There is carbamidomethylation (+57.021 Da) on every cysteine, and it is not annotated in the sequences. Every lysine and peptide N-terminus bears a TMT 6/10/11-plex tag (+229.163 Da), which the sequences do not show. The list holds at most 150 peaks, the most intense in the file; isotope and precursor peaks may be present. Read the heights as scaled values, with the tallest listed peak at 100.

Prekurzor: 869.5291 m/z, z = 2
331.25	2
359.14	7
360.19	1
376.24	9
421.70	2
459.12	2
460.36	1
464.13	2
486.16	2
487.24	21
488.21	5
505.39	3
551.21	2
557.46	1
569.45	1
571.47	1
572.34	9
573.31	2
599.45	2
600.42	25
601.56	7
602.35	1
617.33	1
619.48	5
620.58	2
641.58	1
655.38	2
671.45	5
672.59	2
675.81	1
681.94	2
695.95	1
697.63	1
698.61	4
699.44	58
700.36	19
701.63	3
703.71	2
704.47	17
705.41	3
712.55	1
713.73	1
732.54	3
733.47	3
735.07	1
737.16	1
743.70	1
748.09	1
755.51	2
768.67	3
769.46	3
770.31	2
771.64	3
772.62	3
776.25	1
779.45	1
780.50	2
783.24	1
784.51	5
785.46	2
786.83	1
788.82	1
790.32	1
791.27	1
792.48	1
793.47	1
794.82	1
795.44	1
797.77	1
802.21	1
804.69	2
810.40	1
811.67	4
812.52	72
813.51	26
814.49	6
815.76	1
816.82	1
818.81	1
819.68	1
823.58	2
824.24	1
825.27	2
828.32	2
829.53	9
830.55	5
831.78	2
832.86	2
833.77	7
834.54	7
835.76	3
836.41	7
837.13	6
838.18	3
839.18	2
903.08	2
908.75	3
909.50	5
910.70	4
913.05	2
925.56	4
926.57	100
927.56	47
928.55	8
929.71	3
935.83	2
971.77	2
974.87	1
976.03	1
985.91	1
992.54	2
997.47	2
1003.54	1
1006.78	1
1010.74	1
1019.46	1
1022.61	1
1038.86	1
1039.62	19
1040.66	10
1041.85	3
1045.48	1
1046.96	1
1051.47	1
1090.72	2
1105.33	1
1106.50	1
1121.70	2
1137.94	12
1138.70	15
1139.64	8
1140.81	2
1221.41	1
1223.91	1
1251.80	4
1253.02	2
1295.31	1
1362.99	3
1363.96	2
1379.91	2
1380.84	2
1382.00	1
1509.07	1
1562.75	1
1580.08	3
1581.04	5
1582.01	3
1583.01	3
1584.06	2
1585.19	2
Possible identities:
- EQIVLPPLNEK: 99%
PTMs: only the fixed ones
Precursor error: -0.3 ppm
Explained intensity: 64%
Cleavages seen: 10 of 10
Observed mass: 1737.044 Da
Order not fixed by the main ion series: none
Fragment ions: y6 at 926.57; b5 at 812.52; b4 at 699.44; y6 isotope at 927.56; b5 isotope at 813.51; b3 at 600.42; b2 at 487.24; y7 at 1039.62; b4 isotope at 700.36; y8 at 1138.70; y7 isotope at 1040.66; a3 at 572.34; y1 at 376.24; y5 at 829.53; y8 isotope at 1139.64; b3 isotope at 601.56; b1 at 359.14; y3 at 619.48; a5 at 784.51; y5 isotope at 830.55; a4 at 671.45; y9 at 1251.80; y2 at 505.39; y4 at 732.54; a1 at 331.25; y3 isotope at 620.58; b1 isotope at 360.19

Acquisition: Sample from Pelagomonas calceolata. Sample details: strain: CCMP1756; material: cells; medium: Aquil synthetic seawater; mixed conditions: iron replete, deplete and resupply at high and low light, day and night, plus pooled reference; fraction: 9. The protease used was trypsin. The measurements used LTQ Orbitrap Velos as the mass spectrometer and CID for fragmentation. The fragment scans are low resolution (about ±0.5 m/z).